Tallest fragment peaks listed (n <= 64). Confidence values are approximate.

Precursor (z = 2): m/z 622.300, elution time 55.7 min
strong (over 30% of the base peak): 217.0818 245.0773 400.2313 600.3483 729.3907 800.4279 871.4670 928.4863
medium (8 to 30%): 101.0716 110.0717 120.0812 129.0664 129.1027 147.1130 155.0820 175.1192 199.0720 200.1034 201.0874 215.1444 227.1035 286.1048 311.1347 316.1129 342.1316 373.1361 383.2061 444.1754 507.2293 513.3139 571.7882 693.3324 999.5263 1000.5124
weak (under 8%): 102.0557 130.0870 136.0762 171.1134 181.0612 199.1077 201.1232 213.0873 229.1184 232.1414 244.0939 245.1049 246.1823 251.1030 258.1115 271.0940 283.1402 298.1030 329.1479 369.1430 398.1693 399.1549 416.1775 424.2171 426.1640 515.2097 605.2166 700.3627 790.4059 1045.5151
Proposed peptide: DEAGAAESLPAGR, probability 0.99
Mods: none | Chemical formula: C50H82N16O21 | Calculated mass: 1242.5840 Da | Protein match: BDP1ral transcription factor IIIB subunit (BDP1, A0A8V0YAS3) | Position in protein: 37-49 | Protein's organism: Gallus gallus | Precursor neutral mass: 1242.585 Da | Order not fixed by the main ion series: D1-E2, P10-A11
Peak annotations:
101.0716	int AG-28
102.0557	imm E
129.0664	int AG
175.1192	y1
200.1034	int AGA
201.0874	int EA
201.1232	int SL
217.0818	a2
232.1414	y2
245.0773	b2
258.1115	int EAG
298.1030	b3-18
316.1129	b3
329.1479	int EAGA
373.1361	b4
383.2061	y4-17
400.2313	y4
416.1775	a5
426.1640	b5-18
444.1754	b5
513.3139	y5
515.2097	b6
600.3483	y6
729.3907	y7
800.4279	y8
871.4670	y9
928.4863	y10
999.5263	y11

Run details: Experimental condition: organism: Gallus gallus; fraction: high-pH fraction 7. Proteins were subjected to digestion with trypsin. Instrument and fragmentation method: Q Exactive, HCD.